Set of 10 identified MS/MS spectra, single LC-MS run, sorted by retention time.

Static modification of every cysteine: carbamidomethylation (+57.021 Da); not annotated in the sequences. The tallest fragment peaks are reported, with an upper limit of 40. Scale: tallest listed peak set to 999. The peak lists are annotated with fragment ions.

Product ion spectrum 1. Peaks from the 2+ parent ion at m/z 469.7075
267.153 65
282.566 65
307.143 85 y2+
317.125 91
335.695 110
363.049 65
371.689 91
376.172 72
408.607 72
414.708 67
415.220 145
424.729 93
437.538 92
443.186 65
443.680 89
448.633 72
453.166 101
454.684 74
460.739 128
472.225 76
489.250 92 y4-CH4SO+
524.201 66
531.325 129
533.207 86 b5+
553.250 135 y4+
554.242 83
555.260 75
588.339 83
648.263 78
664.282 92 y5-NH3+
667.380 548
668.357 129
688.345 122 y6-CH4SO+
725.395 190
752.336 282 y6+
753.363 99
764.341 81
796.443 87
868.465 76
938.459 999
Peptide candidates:
1. DAAQM[Oxidation]VCK - probable
Matched intensity: 17%
Order not fixed by the main ion series: D1-A2, A3-Q4, C7-K8

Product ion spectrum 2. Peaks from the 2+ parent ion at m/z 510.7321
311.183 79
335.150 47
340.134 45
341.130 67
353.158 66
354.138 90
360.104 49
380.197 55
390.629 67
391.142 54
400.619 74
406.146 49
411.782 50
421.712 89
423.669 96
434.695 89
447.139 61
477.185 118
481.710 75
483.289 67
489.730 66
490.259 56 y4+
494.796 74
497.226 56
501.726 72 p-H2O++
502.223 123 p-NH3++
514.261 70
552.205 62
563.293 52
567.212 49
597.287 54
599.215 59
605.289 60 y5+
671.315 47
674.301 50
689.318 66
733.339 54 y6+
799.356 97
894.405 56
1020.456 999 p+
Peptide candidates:
1. SEAQDLSDR - probable
Matched intensity: 38%
Order not fixed by the main ion series: S1-A3, L6-R9

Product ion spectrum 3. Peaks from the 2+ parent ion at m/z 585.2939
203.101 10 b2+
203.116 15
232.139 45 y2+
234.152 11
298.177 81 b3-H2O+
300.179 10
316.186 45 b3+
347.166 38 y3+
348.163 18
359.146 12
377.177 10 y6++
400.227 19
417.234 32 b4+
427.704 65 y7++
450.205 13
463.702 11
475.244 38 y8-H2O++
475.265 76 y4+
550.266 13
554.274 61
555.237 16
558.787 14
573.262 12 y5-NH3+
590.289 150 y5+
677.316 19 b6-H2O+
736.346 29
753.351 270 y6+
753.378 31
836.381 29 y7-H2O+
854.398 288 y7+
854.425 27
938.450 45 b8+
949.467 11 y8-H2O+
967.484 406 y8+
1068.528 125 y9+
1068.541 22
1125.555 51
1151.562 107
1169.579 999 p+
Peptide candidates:
1. TTLTYDKDGR - secure
Matched intensity: 85%
Order not fixed by the main ion series: G9-R10

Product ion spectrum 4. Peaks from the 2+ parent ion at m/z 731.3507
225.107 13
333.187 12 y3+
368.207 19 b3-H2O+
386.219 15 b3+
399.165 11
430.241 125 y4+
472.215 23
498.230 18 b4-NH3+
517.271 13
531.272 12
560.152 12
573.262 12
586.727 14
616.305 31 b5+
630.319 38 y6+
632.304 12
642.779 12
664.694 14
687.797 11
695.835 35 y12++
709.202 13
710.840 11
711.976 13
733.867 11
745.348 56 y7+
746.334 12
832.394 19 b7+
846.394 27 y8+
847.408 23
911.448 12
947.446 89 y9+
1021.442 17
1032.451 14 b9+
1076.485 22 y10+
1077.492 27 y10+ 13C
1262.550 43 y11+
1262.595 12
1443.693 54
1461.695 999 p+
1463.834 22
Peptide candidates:
1. AKWETTDAEPGTR - secure
Matched intensity: 82%
Order not fixed by the main ion series: A8-E9, G11-R13

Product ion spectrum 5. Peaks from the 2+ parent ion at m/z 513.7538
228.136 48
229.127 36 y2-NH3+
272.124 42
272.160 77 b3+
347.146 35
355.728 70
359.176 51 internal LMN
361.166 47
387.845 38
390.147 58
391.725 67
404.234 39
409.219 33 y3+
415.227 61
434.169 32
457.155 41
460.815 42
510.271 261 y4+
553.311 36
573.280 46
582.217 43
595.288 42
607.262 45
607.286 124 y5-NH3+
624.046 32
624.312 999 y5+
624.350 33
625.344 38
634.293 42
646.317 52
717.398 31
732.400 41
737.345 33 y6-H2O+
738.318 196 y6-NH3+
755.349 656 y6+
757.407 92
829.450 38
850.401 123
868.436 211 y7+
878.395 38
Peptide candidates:
1. SALMNTYAR - secure
Matched intensity: 66%
Order not fixed by the main ion series: S1-A2, Y7-R9

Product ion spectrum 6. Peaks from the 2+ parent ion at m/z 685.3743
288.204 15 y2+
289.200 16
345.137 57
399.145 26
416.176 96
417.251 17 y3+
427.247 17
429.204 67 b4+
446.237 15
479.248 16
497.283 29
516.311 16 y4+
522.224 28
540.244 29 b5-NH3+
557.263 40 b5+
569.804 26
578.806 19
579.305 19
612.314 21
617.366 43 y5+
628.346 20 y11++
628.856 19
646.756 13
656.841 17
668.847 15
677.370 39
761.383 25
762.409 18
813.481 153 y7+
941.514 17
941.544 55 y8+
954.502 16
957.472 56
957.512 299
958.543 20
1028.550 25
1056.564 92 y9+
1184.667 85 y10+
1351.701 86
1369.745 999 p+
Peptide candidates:
1. NAKDQPVTVELR - secure
Matched intensity: 61%
Order not fixed by the main ion series: P6-V7, L11-R12

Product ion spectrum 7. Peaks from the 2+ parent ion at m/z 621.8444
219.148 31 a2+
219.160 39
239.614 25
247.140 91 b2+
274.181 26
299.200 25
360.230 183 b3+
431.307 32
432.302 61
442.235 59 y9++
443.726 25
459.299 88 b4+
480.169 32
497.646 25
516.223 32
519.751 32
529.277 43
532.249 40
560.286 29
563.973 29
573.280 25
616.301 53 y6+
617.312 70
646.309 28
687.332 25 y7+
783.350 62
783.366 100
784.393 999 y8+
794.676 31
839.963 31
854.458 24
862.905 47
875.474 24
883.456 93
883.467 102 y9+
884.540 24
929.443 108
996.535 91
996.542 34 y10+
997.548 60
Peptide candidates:
1. FVIVPAGSAEPR - probable
Matched intensity: 56%
Order not fixed by the main ion series: F1-V2, G7-R12

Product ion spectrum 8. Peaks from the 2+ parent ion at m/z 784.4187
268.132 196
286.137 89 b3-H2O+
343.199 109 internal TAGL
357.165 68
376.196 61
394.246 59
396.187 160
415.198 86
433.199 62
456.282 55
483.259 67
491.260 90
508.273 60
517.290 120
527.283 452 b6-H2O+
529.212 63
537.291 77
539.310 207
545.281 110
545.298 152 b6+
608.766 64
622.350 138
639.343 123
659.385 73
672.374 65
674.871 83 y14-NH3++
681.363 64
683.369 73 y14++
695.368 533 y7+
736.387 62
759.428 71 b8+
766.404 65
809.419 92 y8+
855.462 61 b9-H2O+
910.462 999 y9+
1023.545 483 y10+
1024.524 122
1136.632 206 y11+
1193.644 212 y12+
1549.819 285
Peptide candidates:
1. TTTAGLITNGTFSGVK - probable
Matched intensity: 58%
Order not fixed by the main ion series: T3-A4, G10-K16

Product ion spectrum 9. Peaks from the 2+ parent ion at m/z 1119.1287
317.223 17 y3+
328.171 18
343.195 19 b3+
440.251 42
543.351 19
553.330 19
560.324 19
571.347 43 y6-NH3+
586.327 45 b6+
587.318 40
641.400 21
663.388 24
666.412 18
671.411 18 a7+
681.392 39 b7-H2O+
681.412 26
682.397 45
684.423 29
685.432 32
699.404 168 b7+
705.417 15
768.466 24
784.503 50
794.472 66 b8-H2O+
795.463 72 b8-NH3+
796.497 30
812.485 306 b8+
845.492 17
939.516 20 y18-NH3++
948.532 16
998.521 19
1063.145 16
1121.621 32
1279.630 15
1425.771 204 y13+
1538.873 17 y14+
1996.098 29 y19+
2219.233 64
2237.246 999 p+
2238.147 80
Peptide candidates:
1. LQTATALLPQEVQQQGLTVAK - probable
Matched intensity: 74%
Order not fixed by the main ion series: L1-Q2, A4-A6, P9-T18, V19-K21

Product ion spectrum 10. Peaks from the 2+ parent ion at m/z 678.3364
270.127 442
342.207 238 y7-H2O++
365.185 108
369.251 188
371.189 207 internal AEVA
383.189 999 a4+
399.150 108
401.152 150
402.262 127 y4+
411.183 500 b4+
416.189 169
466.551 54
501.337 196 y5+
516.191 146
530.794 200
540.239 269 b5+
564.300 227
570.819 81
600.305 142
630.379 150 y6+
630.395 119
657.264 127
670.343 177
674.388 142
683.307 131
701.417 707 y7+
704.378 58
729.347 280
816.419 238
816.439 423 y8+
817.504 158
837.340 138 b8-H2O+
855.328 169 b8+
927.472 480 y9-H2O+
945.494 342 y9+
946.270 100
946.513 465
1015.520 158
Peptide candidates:
1. [Gln->pyro-Glu]-QDAIEDAEVALAK - probable
Matched intensity: 54%
Order not fixed by the main ion series: Q1-I4, A10-K13

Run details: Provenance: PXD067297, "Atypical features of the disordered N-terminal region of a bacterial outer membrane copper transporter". The sample was obtained from Caulobacter vibrioides NA1000. The sample: strain: NA1000; medium: PYE. Protease used: trypsin. Instrument for these spectra: timsTOF Pro.